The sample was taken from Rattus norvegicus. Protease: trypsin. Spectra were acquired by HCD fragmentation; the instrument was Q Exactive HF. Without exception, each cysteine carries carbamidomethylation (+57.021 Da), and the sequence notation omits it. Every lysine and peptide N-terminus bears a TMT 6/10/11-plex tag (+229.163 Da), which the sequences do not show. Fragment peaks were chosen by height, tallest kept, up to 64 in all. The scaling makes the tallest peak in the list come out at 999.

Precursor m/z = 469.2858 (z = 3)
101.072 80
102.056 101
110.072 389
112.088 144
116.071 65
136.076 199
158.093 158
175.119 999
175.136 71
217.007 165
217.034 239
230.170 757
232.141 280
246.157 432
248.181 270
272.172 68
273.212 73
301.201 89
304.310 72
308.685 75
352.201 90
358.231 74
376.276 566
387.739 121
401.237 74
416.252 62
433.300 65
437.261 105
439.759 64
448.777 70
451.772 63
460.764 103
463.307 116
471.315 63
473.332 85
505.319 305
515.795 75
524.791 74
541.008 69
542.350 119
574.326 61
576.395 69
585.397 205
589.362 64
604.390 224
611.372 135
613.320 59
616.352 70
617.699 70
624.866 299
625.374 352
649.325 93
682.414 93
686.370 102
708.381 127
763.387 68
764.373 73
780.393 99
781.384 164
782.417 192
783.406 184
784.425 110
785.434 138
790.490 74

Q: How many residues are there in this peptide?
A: Residue count: 8.

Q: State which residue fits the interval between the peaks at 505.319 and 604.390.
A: Peak-to-peak difference 99.071; matches valine (V), residue mass 99.068.

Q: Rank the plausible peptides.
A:
1. RTESVVEK [almost certain, 99%]

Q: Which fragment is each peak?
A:
102.056  imm. E
112.088  imm. R-NH3
230.170  cleaved tag
308.685  b3++
352.201  b4++
376.276  y1
505.319  y2
515.795  b7++
604.390  y3
686.370  b4-NH3
785.434  b5-NH3
790.490  y5

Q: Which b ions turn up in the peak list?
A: b3, b4 and b7.

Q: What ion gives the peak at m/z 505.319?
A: m/z 505.319 is due to y2, that is, the last 2 residues (EK), charge 1+.

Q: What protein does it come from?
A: Plexin-D1 (Plxnd1, D4AA77), residues 1556 to 1563 (not unique: other genes encoding it, 2).